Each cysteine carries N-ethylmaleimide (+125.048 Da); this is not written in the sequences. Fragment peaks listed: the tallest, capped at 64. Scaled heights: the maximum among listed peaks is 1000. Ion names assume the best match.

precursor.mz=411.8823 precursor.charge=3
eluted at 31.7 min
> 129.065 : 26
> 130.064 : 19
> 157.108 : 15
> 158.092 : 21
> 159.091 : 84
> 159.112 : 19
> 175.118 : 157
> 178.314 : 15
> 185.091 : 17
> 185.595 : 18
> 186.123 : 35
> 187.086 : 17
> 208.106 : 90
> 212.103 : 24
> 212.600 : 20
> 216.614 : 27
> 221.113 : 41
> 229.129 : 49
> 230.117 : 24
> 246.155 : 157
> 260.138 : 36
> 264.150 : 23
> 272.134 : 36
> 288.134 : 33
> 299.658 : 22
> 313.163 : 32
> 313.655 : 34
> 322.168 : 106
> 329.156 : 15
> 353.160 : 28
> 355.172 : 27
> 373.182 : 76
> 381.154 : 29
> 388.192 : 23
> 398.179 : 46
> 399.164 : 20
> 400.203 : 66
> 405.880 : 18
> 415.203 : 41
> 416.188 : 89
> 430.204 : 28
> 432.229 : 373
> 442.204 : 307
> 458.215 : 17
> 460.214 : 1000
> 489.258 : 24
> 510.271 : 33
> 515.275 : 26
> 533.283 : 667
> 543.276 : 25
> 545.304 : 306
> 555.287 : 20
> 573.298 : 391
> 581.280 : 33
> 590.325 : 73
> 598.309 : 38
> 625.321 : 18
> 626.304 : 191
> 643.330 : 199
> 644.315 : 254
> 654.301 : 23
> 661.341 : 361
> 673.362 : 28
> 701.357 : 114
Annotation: y1-H2O 157.108, y1-NH3 158.092, immonium W 159.091, y1 175.118, y3-NH3^2 208.106, y2-NH3 229.129, y2 246.155, internal TW-CO 260.138, b2 272.134, internal TW 288.134, y5-H2O^2 322.168, b3-H2O 355.172, b3 373.182, p-H2O^3 405.880, y3-NH3 415.203, b4-H2O 442.204, b4 460.214, y4-H2O 515.275, y4 533.283, a5 545.304, b5-H2O 555.287, b5 573.298, y5-H2O 643.330, y5-NH3 644.315, y5 661.341, a6 673.362, b6 701.357
Call: RDTSIQTWAR (0.99)
PTMs: none; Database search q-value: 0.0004

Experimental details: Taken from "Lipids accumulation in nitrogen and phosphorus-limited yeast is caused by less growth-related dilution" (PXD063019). Species listed for the study: Yarrowia lipolytica and Rhodotorula toruloides. Sample conditions: strain: IFO0880; material: cells; method: label-free data-dependent acquisition, Orbitrap Fusion Lumos. For digestion, trypsin was used. Fragmentation method: HCD.